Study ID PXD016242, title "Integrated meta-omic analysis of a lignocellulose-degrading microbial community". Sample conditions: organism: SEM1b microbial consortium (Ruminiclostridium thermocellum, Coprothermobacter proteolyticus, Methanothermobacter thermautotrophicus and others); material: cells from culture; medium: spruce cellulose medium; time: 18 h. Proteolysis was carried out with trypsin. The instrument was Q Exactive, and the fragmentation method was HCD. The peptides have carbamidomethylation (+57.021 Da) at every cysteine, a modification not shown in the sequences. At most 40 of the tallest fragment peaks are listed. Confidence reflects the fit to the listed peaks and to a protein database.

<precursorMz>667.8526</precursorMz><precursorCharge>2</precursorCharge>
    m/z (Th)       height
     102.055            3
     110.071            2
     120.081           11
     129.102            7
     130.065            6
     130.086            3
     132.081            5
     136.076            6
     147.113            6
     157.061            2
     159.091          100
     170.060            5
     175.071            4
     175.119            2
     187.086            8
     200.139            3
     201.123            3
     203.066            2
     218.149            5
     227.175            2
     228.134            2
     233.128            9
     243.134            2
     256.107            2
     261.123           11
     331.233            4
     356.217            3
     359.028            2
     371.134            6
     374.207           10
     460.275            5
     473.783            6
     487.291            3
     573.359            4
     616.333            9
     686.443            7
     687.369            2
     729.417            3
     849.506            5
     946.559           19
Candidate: DSWPYLIEIAK
Est. probability: 99%
Elemental formula: C64H95N13O18 | Calculated monoisotopic mass: 1333.6918 Da | Precursor error: -0.9 ppm | Backbone bonds with an ion: 9 of 10 | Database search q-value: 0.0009 | From protein: DUF4015 domain-containing protein (Cthe_0052, A3DBG4) | Residues: 213-223
Marked peaks: imm(E) 102.06 | y1-H2O 129.10 | y1-NH3 130.09 | imm(Y) 136.08 | y1 147.11 | imm(W) 159.09 | a2 175.07 | y2-H2O 200.14 | y2-NH3 201.12 | b2 203.07 | y2 218.15 | internal LI 227.18 | internal PY-CO 233.13 | internal IE 243.13 | internal PY 261.12 | y3 331.23 | internal LIE 356.22 | b3-H2O 371.13 | internal PYL 374.21 | y4 460.28 | y8++ 473.78 | internal PYLI 487.29 | y5 573.36 | internal PYLIE 616.33 | y6 686.44 | internal PYLIEI 729.42 | y7 849.51 | y8 946.56